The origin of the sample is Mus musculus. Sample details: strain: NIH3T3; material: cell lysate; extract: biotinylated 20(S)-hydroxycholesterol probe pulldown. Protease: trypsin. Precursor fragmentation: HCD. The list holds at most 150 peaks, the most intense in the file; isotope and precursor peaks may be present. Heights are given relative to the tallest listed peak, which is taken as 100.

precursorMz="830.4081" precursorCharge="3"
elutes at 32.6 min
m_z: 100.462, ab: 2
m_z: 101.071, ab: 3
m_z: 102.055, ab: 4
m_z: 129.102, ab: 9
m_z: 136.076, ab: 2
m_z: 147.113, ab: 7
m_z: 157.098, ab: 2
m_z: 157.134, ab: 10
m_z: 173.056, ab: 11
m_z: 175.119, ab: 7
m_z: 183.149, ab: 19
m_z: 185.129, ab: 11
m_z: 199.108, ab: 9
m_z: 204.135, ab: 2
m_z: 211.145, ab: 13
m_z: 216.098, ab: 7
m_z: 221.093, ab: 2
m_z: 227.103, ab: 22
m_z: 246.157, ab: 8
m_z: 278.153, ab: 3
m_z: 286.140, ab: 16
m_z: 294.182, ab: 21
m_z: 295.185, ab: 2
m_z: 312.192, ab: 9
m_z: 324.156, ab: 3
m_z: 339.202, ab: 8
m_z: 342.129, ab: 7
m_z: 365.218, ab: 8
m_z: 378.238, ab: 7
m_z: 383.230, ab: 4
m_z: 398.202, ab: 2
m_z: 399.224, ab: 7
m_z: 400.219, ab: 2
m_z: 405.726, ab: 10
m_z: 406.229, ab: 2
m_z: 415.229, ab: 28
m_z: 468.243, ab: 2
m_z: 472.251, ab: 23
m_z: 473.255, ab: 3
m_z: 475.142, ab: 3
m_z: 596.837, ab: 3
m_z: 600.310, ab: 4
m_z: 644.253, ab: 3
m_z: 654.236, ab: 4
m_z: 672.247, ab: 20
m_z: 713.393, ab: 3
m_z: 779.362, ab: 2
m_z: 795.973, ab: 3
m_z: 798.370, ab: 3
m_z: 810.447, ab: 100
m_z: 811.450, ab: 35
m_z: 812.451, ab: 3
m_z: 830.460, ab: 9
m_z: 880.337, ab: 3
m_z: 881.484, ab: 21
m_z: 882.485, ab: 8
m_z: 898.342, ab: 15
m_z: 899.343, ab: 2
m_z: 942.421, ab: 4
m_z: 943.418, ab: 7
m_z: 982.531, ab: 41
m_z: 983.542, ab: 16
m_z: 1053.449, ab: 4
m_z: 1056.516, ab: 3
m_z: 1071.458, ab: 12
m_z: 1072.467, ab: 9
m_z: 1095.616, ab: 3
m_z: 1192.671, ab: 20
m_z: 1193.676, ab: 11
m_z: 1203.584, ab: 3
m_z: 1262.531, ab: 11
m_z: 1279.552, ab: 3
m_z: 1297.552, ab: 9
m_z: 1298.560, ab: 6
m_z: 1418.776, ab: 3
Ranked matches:
#1 ALSQPEDGSGEPEPLTAPLQPEAR (confidence 0.99)
Modifications: none | Mass error: -2.3 ppm | Share of listed intensity explained: 74% | Cleavages seen: 15 of 23 | Species: Mus musculus | Neutral mass: 2488.202 Da
Interpreted peaks:
101.071 → Q immonium
102.055 → E immonium
157.134 → a(2)
173.056 → DG internal
175.119 → y(1)
183.149 → PL-CO internal
185.129 → b(2)
199.108 → PE-CO internal
211.145 → PL internal
216.098 → SQ internal
227.103 → PE internal
246.157 → y(2)
294.182 → PLT-H2O internal
295.185 → PLT-H2O internal 13C
312.192 → PLT internal
324.156 → PEP internal
339.202 → PLQ internal
342.129 → PED internal
383.230 → PLTA internal
400.219 → b(4)
405.726 → y(7) 2+
406.229 → y(7) 2+ 13C
468.243 → LQPE internal
472.251 → y(4)
473.255 → y(4) 13C
596.837 → y(11) 2+
600.310 → y(5)
713.393 → y(6)
798.370 → b(8)
810.447 → y(7)
811.450 → y(7) 13C
812.451 → y(7) 13C2
881.484 → y(8)
882.485 → y(8) 13C
942.421 → b(10)
982.531 → y(9)
983.542 → y(9) 13C
1053.449 → b(11)-H2O
1071.458 → b(11)
1072.467 → b(11) 13C
1095.616 → y(10)
1192.671 → y(11)
1193.676 → y(11) 13C
1279.552 → b(13)-H2O
1297.552 → b(13)
1298.560 → b(13) 13C
1418.776 → y(13)